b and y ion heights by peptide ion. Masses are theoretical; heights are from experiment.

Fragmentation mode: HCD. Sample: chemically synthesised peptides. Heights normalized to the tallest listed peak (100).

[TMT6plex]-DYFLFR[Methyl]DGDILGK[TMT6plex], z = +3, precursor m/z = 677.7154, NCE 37
345.197 (26) (b1)
376.276 (10) (y1)
433.297 (47) (y2)
508.260 (11) (b2)
543.303 (5) (b6++)
546.381 (37) (y3)
558.832 (3) (y8++)
600.816 (16) (b7++)
632.367 (3) (y9++)
655.329 (20) (b3)
659.465 (54) (y4)
686.840 (100) (b9++)
688.909 (4) (y10++)
743.382 (5) (b10++)
762.443 (5) (y11++)
768.413 (24) (b4)
774.492 (4) (y5)
799.924 (3) (b11++)
828.435 (3) (b12++)
831.514 (14) (y6)
843.974 (22) (y12++)
915.481 (14) (b5)
946.541 (11) (y7)
1372.673 (4) (b9)

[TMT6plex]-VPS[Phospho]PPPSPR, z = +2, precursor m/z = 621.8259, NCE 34
175.119 (6) (y1)
272.172 (7) (y2)
329.239 (71) (b1)
426.291 (1) (b2)
456.257 (3) (y4)
553.309 (6) (y5)
593.290 (2) (b3)
650.362 (100) (y6)

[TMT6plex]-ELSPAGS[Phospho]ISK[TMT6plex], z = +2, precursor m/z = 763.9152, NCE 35
359.213 (100) (b1)
376.276 (76) (y1)
463.308 (42) (y2)
472.297 (69) (b2)
559.329 (87) (b3)
576.392 (21) (y3)
656.382 (4) (b4)
727.419 (13) (b5)
784.440 (9) (b6)

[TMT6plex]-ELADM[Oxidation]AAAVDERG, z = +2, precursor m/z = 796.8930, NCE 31
232.140 (11) (y2)
359.213 (5) (b1)
361.183 (100) (y3)
472.297 (2) (b2)
476.210 (3) (y4)
543.334 (8) (b3)
575.278 (2) (y5)
646.315 (3) (y6)
658.361 (33) (b4)
717.353 (3) (y7)
759.377 (4) (b12++)
805.396 (2) (b5)
876.433 (3) (b6)
935.425 (8) (y9)
947.471 (4) (b7)
1018.508 (4) (b8)
1117.576 (3) (b9)
1121.489 (1) (y11)
1232.603 (16) (b10)
1361.646 (2) (b11)

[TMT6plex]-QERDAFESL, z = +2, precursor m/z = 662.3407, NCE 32
132.102 (11) (y1)
219.134 (30) (y2)
348.177 (3) (y3)
358.229 (7) (b1)
379.703 (65) (b4++)
415.222 (10) (b5++)
487.271 (11) (b2)
488.756 (17) (b6++)
495.245 (1) (y4)
553.277 (100) (b7++)
596.793 (48) (b8++)
643.372 (2) (b3)
758.399 (5) (b4)
829.437 (2) (b5)
837.410 (8) (y7)
966.453 (5) (y8)
976.505 (3) (b6)
1105.548 (8) (b7)
1192.580 (2) (b8)

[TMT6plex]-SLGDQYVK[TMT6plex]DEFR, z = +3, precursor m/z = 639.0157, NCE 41
175.119 (69) (y1)
317.202 (43) (b1)
322.187 (96) (y2)
430.286 (20) (b2)
451.230 (69) (y3)
462.261 (2) (y5++)
487.308 (20) (b3)
511.795 (2) (y6++)
566.257 (12) (y4)
593.327 (3) (y7++)
602.335 (100) (b4)
657.356 (16) (y8++)
675.395 (5) (b8++)
730.393 (43) (b5)
732.909 (20) (b9++)
743.380 (3) (y10++)
797.430 (6) (b10++)
799.922 (4) (y11++)
870.964 (8) (b11++)
893.457 (21) (b6)
923.515 (6) (y5)
992.525 (11) (b7)
1022.583 (5) (y6)
1185.646 (3) (y7)
1485.754 (2) (y10)

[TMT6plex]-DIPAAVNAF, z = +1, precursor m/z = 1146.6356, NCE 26
345.197 (25) (b1)
450.235 (1) (y4)
458.281 (89) (b2)
555.334 (9) (b3)
626.371 (38) (b4)
689.362 (62) (y7)
697.408 (82) (b5)
796.477 (100) (b6)
802.446 (11) (y8)
910.520 (59) (b7)
981.557 (66) (b8)

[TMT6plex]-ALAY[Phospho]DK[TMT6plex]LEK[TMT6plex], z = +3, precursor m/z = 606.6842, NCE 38
301.207 (44) (b1)
376.276 (29) (y1)
414.291 (24) (b2)
485.328 (12) (b3)
488.334 (100) (y4++)
505.318 (16) (y2)
545.847 (5) (y5++)
600.825 (9) (b6++)
618.402 (12) (y3)
657.367 (5) (b7++)
667.362 (5) (y6++)
702.881 (12) (y7++)
721.888 (9) (b8++)
728.358 (3) (b4)
759.423 (13) (y8++)
843.385 (19) (b5)

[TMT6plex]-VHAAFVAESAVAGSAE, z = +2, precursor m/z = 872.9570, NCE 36
148.060 (15) (y1)
219.098 (19) (y2)
306.130 (4) (y3)
329.239 (12) (b1)
363.151 (2) (y4)
434.188 (8) (y5)
466.298 (23) (b2)
527.798 (100) (b8++)
533.257 (2) (y6)
537.335 (25) (b3)
571.314 (46) (b9++)
606.832 (8) (b10++)
608.372 (44) (b4)
656.367 (4) (b11++)
755.440 (54) (b5)
854.509 (40) (b6)
925.546 (17) (b7)
1054.588 (12) (b8)
1141.620 (8) (b9)
1212.657 (6) (b10)
1311.726 (2) (b11)